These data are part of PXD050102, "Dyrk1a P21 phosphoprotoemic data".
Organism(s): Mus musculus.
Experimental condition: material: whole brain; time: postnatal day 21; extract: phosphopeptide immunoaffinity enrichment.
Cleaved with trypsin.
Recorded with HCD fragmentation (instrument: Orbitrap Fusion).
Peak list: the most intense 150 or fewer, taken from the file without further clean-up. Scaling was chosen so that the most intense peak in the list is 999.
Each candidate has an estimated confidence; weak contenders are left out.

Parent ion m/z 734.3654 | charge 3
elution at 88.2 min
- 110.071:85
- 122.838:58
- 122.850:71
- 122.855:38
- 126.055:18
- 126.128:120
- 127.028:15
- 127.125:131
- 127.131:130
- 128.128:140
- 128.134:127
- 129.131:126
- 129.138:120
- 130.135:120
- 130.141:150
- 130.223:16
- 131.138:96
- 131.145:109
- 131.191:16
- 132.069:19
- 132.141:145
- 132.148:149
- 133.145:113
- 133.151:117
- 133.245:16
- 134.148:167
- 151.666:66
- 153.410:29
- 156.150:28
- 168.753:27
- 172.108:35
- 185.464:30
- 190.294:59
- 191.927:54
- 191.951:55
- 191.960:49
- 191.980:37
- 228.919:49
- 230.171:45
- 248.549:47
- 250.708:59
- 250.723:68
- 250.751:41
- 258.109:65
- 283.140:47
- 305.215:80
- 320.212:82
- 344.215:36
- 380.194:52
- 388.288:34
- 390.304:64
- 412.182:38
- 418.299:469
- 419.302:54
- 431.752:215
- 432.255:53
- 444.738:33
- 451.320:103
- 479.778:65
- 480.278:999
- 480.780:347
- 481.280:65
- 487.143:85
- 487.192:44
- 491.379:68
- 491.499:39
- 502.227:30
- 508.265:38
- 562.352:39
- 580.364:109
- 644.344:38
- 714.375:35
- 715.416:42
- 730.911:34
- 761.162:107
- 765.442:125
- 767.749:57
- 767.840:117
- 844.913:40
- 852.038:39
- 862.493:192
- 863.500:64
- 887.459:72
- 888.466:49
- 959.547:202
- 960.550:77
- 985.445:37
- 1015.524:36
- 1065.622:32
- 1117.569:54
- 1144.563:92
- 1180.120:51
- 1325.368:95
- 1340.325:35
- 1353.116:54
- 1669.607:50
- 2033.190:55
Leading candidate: (tmtpro)-LPS(ph)MGDQEPPGQEK(tmtpro)
Confidence: 99%
Mods: a TMTpro tag on the N-terminus, phosphorylation on S3 and a TMTpro tag on K14
Elemental formula: C79[13C]14H152N19[15N]4O33PS
Monoisotopic mass: 2200.0732 Da
Error: +0.5 ppm
Intensity explained: 69%
Bond coverage: 7 of 13
Source protein: Cystine/glutamate transporter (Slc7a11, Q9WTR6)
Precursor neutral mass: 2200.074 Da
Assignments: 126.128 (reporter), 127.125 (reporter), 127.131 (reporter), 128.128 (reporter), 128.134 (reporter), 129.131 (reporter), 129.138 (reporter), 130.135 (reporter), 130.141 (reporter), 131.138 (reporter), 131.145 (reporter), 132.141 (reporter), 132.148 (reporter), 133.145 (reporter), 133.151 (reporter), 134.148 (reporter), 258.109 (internal QE), 283.140 (internal PGQ), 305.215 (whole tag), 380.194 (internal PPGQ), 390.304 (a(1)), 412.182 (internal PGQE), 418.299 (b(1)), 419.302 (b(1)+i), 431.752 (y(5)^2), 432.255 (y(5)^2+i), 451.320 (y(1)), 480.278 (y(6)^2), 480.780 (y(6)^2+i), 481.280 (y(6)^2+2i), 562.352 (y(2)-18), 580.364 (y(2)), 715.416 (b(4)-98), 765.442 (y(4)), 862.493 (y(5)), 863.500 (y(5)+i), 887.459 (b(6)-98), 888.466 (b(6)-98+i), 959.547 (y(6)), 960.550 (y(6)+i), 985.445 (b(6)), 1015.524 (b(7)-98), 1144.563 (b(8)-98)